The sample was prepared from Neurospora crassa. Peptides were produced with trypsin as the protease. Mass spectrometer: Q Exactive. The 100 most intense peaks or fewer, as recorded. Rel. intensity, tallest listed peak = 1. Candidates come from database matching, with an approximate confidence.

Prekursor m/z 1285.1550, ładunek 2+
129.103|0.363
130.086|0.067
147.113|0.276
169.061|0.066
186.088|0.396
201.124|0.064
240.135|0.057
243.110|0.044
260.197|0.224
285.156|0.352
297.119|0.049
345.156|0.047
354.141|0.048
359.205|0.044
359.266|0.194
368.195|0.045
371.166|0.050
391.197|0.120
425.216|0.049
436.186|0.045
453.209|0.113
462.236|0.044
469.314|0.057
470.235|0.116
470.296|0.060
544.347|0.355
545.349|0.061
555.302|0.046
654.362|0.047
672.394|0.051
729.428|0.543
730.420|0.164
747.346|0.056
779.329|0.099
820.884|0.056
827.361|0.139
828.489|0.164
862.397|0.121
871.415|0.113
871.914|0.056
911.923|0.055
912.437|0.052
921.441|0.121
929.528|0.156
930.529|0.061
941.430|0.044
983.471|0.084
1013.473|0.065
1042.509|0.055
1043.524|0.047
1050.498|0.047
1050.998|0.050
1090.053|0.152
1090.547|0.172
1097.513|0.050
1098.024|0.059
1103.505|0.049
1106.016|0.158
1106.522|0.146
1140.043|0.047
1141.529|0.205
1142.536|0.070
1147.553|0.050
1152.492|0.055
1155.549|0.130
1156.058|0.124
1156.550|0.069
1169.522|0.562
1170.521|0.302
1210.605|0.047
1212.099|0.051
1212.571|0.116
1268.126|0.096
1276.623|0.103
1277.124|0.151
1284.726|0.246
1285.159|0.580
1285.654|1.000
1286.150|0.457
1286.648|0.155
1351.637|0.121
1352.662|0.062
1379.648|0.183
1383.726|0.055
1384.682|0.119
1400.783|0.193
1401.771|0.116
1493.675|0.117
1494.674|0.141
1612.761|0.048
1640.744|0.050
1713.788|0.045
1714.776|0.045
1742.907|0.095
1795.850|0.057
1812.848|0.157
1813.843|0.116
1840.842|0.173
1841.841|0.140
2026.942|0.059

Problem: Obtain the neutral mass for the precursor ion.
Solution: Applying (m/z − 1.00728) × 2 yields 2568.295 Da.

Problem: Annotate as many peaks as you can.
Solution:
1169.522	b10
729.428	y7
186.088	int(GQ)
129.103	y1-H2O
544.347	y5
285.156	int(VGQ)
1170.521	b10 13C
147.113	y1
260.197	y2
1141.529	a10
359.266	y3
1400.783	y13
1379.648	b12
1840.842	b16
1090.547	y20++ 13C
828.489	y8
1106.016	b20++
929.528	y9
1090.053	y20++
1277.124	p-NH3++ 13C
1106.522	b20++ 13C
1494.674	b13 13C
1841.841	b16 13C
827.361	b7
1155.549	b21++
1156.058	b21++ 13C
862.397	b15-H2O++
391.197	b3
1493.675	b13
1212.571	y22-NH3++
871.415	b15++
1276.623	p-NH3++
983.471	b8
1142.536	a10 13C
1156.550	b21++ 13C2
130.086	y1-NH3
1013.473	b18++
201.124	int(TV)
930.529	y9 13C
545.349	y5 13C
470.296	y4-NH3
1098.024	b20-NH3++ 13C
469.314	y4-H2O
747.346	b13++
871.914	b15++ 13C
820.884	b14++
911.923	b16-H2O++
1152.492	b10-NH3
912.437	b16-NH3++
1212.099	b22++
672.394	y6
371.166	int(GQGQ)
1097.513	b20-NH3++
1640.744	b14
1612.761	a14
462.236	b4

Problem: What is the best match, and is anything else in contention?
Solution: KFDASYDRGEPLNFTVGQGQVIK
Probability: 0.99
Other candidates: nothing close

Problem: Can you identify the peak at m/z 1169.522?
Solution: The peak at m/z 1169.522 is assigned to b10, which represents the first 10 residues (KFDASYDRGE), charge 1+.

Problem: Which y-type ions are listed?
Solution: y1, y2, y3, y5, y6, y7, y8, y9, y13 and y20.